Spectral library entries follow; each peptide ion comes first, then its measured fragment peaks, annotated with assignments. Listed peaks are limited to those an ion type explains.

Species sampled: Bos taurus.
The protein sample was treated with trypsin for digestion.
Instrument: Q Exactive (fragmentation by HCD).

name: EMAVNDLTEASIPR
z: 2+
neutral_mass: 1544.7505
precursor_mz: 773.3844
m_z: [233.095, 261.091, 272.172, 314.118, 332.128, 472.289, 543.330, 672.366, 886.500, 1001.530, 1115.569, 1214.637, 1285.675]
h: [22, 22, 51, 28, 39, 17, 23, 23, 37, 44, 100, 37, 26]
ann: ["a2", "b2", "y2", "b3-H2O", "b3", "y4", "y5", "y6", "y8", "y9", "y10", "y11", "y12"]
Estimated confidence: 99%

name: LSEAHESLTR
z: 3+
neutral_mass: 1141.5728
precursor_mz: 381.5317
m_z: [175.119, 201.123, 276.166, 371.695, 407.215, 467.225, 476.281, 515.252, 605.328, 742.381, 813.418]
h: [83, 24, 19, 62, 34, 42, 32, 100, 58, 23, 18]
ann: ["y1", "b2", "y2", "y6²⁺", "y7²⁺", "int(HESL)", "y4", "y9²⁺", "y5", "y6", "y7"]
Estimated confidence: 99%

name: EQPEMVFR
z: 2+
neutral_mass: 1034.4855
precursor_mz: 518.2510
m_z: [175.119, 240.097, 241.081, 389.699, 552.298, 681.338, 778.391]
h: [23, 23, 22, 40, 25, 15, 100]
ann: ["y1", "b2-H2O", "b2-NH3", "y6²⁺", "y4", "y5", "y6"]
Estimated confidence: 99%